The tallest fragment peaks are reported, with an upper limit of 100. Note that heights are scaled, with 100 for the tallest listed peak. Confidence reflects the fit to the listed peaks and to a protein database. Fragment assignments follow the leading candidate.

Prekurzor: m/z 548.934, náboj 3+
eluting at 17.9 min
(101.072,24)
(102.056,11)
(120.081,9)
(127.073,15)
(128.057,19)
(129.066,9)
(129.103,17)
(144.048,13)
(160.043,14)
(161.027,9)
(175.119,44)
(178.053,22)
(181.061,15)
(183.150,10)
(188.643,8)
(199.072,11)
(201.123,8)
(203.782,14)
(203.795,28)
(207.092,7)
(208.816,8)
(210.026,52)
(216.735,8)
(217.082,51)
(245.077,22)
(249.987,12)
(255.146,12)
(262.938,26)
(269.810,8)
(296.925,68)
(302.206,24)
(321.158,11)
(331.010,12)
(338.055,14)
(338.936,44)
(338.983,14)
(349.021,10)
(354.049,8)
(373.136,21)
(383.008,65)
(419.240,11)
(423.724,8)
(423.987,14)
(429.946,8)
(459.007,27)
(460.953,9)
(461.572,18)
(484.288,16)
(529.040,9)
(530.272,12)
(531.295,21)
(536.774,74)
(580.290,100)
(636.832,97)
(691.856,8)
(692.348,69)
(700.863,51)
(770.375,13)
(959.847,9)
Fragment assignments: 101.072 is imm(Q), 102.056 is imm(E), 175.119 is y1+, 217.082 is a2+, 245.077 is b2+, 373.136 is b3+, 423.724 is y6++, 536.774 is y8++, 580.290 is y9++, 636.832 is y10++, 691.856 is y11-H2O++, 692.348 is y11-NH3++, 700.863 is y11++
Best candidate: DEQLSPEEEEKRR
Posterior probability: 0.99
Chemical formula: C66H109N21O28; Calculated mass: 1643.7751 Da; From protein: Fos-related antigen 2 (FOSL2, P15408); Position in protein: 116-128; Organism: Homo sapiens

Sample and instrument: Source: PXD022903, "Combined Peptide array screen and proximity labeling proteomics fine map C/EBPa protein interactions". The analysed material came from Homo sapiens. The study maps protein interactions of the transcription factor C/EBPα in myeloid cells, combining peptide array pulldowns (PRISMA) with BioID proximity labeling. In BioID, NB4 cells expressing doxycycline-inducible C/EBPα fused to the BirA* biotin ligase (isoforms p42, p30, and an arginine-to-leucine mutant of p30) are compared with cells expressing the ligase only or with non-induced cells. Sample details: strain: NB4; material: cells; extract: neutravidin pulldown of biotinylated proteins; method: BioID, label-free DDA, Q Exactive HF-X. The sample was digested using trypsin. How were the ions fragmented? By HCD.